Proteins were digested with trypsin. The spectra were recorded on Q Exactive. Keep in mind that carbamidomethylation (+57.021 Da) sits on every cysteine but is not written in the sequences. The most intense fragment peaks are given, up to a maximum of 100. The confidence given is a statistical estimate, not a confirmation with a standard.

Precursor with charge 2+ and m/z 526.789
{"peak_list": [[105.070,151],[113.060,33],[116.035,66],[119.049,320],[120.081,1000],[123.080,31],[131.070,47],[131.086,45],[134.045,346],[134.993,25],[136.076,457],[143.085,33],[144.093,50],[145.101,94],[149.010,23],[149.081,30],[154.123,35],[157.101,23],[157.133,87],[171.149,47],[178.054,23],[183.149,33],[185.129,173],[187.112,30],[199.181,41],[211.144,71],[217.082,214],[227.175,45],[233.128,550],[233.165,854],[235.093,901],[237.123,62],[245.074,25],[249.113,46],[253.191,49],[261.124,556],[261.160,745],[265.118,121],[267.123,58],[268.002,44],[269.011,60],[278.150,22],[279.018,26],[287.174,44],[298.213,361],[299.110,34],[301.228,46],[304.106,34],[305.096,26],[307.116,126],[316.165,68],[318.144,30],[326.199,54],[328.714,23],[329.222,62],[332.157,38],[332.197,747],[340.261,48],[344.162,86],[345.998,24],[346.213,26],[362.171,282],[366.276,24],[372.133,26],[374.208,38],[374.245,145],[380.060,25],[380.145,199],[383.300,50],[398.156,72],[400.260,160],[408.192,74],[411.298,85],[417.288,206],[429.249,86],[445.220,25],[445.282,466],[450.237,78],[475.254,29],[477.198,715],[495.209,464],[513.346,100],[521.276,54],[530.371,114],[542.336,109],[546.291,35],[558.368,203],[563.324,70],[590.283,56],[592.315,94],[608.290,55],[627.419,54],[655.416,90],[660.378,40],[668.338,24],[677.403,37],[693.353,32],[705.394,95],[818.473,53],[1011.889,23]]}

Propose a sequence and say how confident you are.
FLALLPYTD
Est. probability: 0.99
Competing matches: none in contention

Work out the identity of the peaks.
134.045 y1, 235.093 y2, 398.156 y3, 495.209 y4, 608.290 y5, 261.160 b2, 332.197 b3, 445.282 b4, 558.368 b5, 655.416 b6, 116.035 y1-H2O, 217.082 y2-H2O, 380.145 y3-H2O, 477.198 y4-H2O, 590.283 y5-H2O, 233.165 a2, 417.288 a4, 530.371 a5, 627.419 a6, 157.133 LA-CO internal, 183.149 LP-CO internal, 185.129 LA internal, 199.181 LL-CO internal, 211.144 LP internal, 227.175 LL internal, 233.128 PY-CO internal, 237.123 YT-CO internal, 261.124 PY internal, 265.118 YT internal, 298.213 LAL internal, 344.162 PYT-H2O internal, 362.171 PYT internal, 374.208 LPY internal, 411.298 LALL internal, 475.254 LPYT internal, 120.081 imm F, 136.076 imm Y

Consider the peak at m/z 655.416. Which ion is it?
m/z 655.416 corresponds to b6, i.e. the first 6 residues (FLALLP), charge 1+.

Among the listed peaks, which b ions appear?
b2, b3, b4, b5 and b6.

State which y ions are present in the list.
y1, y2, y3, y4 and y5.